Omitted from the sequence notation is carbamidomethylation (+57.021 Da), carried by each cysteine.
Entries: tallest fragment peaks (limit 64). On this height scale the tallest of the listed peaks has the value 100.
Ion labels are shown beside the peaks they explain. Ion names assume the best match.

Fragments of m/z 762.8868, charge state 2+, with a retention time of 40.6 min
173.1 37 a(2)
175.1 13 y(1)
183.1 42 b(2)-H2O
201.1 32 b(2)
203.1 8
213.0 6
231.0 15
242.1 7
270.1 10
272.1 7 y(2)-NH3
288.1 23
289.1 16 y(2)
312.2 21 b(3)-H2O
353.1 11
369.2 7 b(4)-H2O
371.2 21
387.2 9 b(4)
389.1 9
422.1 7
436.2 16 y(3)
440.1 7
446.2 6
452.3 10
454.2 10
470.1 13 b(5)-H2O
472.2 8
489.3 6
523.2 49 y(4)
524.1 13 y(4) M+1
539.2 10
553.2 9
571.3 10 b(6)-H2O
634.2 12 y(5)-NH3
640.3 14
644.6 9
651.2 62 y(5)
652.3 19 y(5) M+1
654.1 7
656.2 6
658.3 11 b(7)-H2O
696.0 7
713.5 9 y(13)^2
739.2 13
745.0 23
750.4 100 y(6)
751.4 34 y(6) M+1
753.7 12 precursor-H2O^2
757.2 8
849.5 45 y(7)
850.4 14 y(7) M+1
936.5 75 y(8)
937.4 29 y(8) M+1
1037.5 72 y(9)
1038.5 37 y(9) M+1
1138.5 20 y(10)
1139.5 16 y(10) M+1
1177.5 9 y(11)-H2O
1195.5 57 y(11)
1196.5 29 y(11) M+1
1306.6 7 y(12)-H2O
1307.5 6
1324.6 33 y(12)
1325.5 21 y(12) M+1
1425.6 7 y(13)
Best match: VTQ(+0.98)GTTSVVQSFNR
Probability: 90%
PTMs: deamidation on Q3 | Mass error: +0.7 ppm | Bond coverage: 13 of 13 | Neutral mass: 1523.759 Da

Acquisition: This one is from Homo sapiens. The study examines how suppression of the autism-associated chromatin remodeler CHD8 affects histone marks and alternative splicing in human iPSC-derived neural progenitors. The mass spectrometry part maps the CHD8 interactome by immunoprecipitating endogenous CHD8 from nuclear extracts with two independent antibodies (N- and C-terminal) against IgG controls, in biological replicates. Digestion: trypsin. For these measurements the instrument was Orbitrap Fusion and fragmentation was done by HCD. The fragment scans are low resolution (about ±0.5 m/z).